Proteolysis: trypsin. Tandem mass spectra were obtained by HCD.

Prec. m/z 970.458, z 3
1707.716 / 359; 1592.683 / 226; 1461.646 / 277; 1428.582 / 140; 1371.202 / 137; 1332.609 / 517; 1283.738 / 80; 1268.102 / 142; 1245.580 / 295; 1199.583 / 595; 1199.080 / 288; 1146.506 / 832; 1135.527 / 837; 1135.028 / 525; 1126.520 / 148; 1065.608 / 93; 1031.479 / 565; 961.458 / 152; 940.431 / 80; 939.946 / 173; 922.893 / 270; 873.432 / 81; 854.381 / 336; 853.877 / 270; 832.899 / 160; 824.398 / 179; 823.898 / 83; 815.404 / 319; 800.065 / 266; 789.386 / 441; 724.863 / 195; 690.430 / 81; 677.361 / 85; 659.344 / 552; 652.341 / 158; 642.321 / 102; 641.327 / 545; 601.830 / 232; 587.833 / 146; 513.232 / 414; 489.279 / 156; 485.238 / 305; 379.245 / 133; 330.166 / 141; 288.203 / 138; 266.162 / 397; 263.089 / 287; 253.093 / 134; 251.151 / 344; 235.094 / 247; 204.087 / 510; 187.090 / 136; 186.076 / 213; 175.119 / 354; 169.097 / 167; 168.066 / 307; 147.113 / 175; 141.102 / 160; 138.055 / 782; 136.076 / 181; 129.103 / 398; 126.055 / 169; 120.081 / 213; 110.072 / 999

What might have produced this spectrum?
MMLHKPITLHDMESVDSEYYNSLR
Reliability: confident, 99%

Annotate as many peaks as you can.
110.072: immonium H
1135.527: y19^2 isotope
1146.506: y9
1199.583: y20^2 isotope
1031.479: y8
659.344: b11^2
641.327: b5
1135.028: y19^2
1332.609: y11
789.386: b13^2
513.232: b4
266.162: int HK
1707.716: y14
175.119: y1
251.151: int LH
815.404: y6
485.238: a4
1245.580: y10
1199.080: y20^2
263.089: b2
1461.646: y12
922.893: y15^2
235.094: a2
601.830: b10^2
1592.683: y13
724.863: b12^2
136.076: immonium Y
939.946: b16^2
832.899: b14^2
652.341: y5
489.279: y4
1126.520: y19-NH3^2
288.203: y2
253.093: int HD
379.245: int LHK
677.361: int PITLHD
823.898: b14-H2O^2
873.432: b15-H2O^2